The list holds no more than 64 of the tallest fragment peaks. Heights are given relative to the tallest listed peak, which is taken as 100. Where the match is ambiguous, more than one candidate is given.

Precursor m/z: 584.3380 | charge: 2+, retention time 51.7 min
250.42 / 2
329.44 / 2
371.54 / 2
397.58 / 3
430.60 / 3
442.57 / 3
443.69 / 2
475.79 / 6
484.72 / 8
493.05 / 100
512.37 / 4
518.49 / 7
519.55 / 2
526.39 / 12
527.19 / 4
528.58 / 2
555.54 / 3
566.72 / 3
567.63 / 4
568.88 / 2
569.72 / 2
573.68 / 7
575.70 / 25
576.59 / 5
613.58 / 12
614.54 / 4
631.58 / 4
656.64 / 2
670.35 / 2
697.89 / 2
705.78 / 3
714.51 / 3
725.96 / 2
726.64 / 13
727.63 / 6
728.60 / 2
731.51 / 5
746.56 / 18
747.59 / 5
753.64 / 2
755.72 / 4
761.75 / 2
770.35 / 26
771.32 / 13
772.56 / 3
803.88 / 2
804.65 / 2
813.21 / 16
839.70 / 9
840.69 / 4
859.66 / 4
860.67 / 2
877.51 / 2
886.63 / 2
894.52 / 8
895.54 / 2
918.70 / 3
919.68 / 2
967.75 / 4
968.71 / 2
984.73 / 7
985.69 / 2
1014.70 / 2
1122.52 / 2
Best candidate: LSQILTDFPK(+6.02)
Confidence: high
Modifications: a heavy SILAC label on K10
Chemical formula: C48[13C]6H88N12O16
Theoretical neutral mass: 1166.6643 Da
Intensity explained: 25%
Source protein: GTP-binding protein 4 (GTPBP4, Q9BZE4)
Taxon: Homo sapiens
Order not shown by the fragments: L1-S2, P9-K10
Fragment matches:
  250.42 y2
  329.44 b3
  397.58 y3
  442.57 b4
  512.37 y4
  555.54 b5
  575.70 parent-18^2
  613.58 y5
  614.54 y5+i
  656.64 b6
  726.64 y6
  727.63 y6+i
  839.70 y7
  840.69 y7+i
  918.70 b8
  919.68 b8+i
  967.75 y8
  968.71 y8+i

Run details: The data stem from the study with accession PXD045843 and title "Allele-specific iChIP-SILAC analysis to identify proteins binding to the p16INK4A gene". Sample source (organism): Homo sapiens. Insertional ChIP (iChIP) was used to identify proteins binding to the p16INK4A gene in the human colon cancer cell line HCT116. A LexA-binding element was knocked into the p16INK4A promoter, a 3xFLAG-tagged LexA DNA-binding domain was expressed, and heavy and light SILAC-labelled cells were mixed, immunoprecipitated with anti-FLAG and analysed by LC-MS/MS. SILAC heavy/light cells mixed, anti-FLAG iChIP, short SDS-PAGE cut into 6 gel pieces, in-gel trypsin digestion; nano-LC C18 reversed phase on LTQ Orbitrap Velos. Recorded for this sample: strain: HCT116; material: cells; treatment: anti-FLAG immunoprecipitation (iChIP of p16INK4A locus). The protein sample was treated with trypsin for digestion. Instrument and fragmentation method: LTQ Orbitrap Velos, CID. Fragments were measured at unit resolution, so match them within 0.5 m/z.